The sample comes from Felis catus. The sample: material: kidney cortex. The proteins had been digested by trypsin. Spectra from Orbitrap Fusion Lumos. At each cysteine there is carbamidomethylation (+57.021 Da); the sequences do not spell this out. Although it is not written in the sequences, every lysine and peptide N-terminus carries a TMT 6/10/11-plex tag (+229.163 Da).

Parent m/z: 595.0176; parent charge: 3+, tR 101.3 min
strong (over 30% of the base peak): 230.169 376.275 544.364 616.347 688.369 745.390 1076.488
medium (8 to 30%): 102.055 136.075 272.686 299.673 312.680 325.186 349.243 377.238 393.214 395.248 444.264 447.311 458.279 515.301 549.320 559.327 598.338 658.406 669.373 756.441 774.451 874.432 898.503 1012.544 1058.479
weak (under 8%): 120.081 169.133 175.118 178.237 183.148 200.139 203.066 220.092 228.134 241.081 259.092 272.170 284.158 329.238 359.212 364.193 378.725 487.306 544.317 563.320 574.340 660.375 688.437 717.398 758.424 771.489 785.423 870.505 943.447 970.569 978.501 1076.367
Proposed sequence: EVTEPLNLNPAK
Match confidence: 99%
Competing matches: n/a
Mods: only the fixed ones
Monoisotopic mass: 1782.0293 Da
Error: +0.9 ppm
Matched intensity: 48%
Bonds covered: 11 of 11
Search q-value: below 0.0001
Protein match: N-acylneuraminate cytidylyltransferase (CMAS, A0ABI7YXC5)
Order not fixed by the main ion series: none
Fragment matches: y1 376.275, y2 447.311, y3 544.364, y3++ 272.686, y4 658.406, y5 771.489, b1 359.212, b2 458.279, b3 559.327, b4 688.369, b5 785.423, b6 898.503, b7 1012.544, a4 660.375, a6 870.505, internal-PLN 325.186, immonium E 102.055, intact tag 230.169